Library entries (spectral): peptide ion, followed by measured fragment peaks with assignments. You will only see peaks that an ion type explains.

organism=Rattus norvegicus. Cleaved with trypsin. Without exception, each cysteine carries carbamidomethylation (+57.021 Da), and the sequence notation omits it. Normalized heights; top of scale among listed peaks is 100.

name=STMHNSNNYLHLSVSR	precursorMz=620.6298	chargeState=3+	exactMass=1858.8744
(110.072,100) = Imm-H
(136.076,43) = Imm-Y
(698.394,27) = y(6)
(561.335,27) = y(5)
(448.251,22) = y(4)
(175.119,18) = y(1)
(251.150,14) = internal LH
(104.053,13) = Imm-M
(349.701,11) = y(6)++
(811.478,10) = y(7)
(223.155,8) = internal LH-CO
(189.087,7) = b(2)
(252.109,7) = internal HN
(245.124,6) = y(2)-NH3
(158.092,6) = y(1)-NH3
(161.092,5) = a(2)
(886.348,5) = b(8)
(1049.414,5) = b(9)
(457.185,5) = b(4)
(269.107,4) = internal MH
(112.087,4) = Imm-R-NH3
(202.082,4) = internal NS
(361.220,3) = y(3)
(241.112,3) = internal MH-CO
(262.151,3) = y(2)
(171.076,3) = b(2)-H2O
(429.192,3) = a(4)
(201.124,3) = internal LS
(187.108,3) = internal SV
(974.541,2) = y(8)
(772.303,2) = b(7)
(571.230,2) = b(5)
(681.372,2) = y(6)-NH3
END
P(correct): 99%

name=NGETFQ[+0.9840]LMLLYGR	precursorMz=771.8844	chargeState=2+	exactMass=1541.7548
(120.081,100) = Imm-F
(994.542,76) = y(8)
(102.055,73) = Imm-E
(865.496,69) = y(7)
(172.072,65) = b(2)
(752.411,64) = y(6)
(301.115,60) = b(3)
(136.076,59) = Imm-Y
(1141.607,59) = y(9)
(1242.653,58) = y(10)
(395.205,52) = y(3)
(232.141,48) = y(2)
(175.118,47) = y(1)
(508.287,44) = y(4)
(621.371,42) = y(5)
(284.087,40) = b(3)-NH3
(221.129,29) = internal TF-CO
(144.077,28) = a(2)
(385.135,26) = b(4)-NH3
(358.215,24) = internal LML
(245.132,23) = internal LM
(277.118,21) = internal FQ[+0.9840]
(249.124,21) = internal TF
END
P(correct): 99%

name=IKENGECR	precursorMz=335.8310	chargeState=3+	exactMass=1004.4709
(175.119,100) = y(1)
(764.299,95) = y(6)
(635.257,85) = y(5)
(102.055,75) = Imm-E
(318.124,56) = y(2)-NH3
(747.274,50) = y(6)-NH3
(618.230,41) = y(5)-NH3
(446.701,41) = y(7)++
(446.181,40) = y(3)-H2O
(521.215,36) = y(4)
(746.289,30) = y(6)-H2O
(133.043,29) = Imm-C(cam)
(112.087,28) = Imm-R-NH3
(158.092,26) = y(1)-NH3
(464.193,23) = y(3)
(503.204,16) = y(4)-H2O
(101.108,16) = Imm-K
(438.188,16) = y(7)-NH3++
(617.246,13) = y(5)-H2O
END
P(correct): 99%

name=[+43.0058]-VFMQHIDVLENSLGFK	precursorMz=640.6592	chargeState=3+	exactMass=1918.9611
(115.087,100) = a(1)
(120.081,84) = Imm-F
(110.072,55) = Imm-H
(129.102,32) = y(1)-H2O
(143.081,30) = b(1)
(351.202,27) = y(3)
(147.113,26) = y(1)
(794.403,18) = y(7)
(130.086,16) = y(1)-NH3
(665.361,14) = y(6)
(1121.584,13) = y(10)
(397.165,11) = internal MQH
(294.182,10) = y(2)
(102.055,10) = Imm-E
(223.155,10) = internal HI-CO
(251.150,10) = internal HI
(464.286,10) = y(4)
(101.071,9) = Imm-Q
(366.177,9) = internal HID
(914.417,9) = b(7)
(104.053,9) = Imm-M
(551.318,8) = y(5)
(290.149,7) = b(2)
(544.234,7) = internal FMQH
(201.123,7) = internal SL
(1234.656,6) = y(11)
(686.364,6) = y(12)++
(907.486,6) = y(8)
(260.106,6) = internal MQ
(243.134,5) = internal LE
END
P(correct): 90%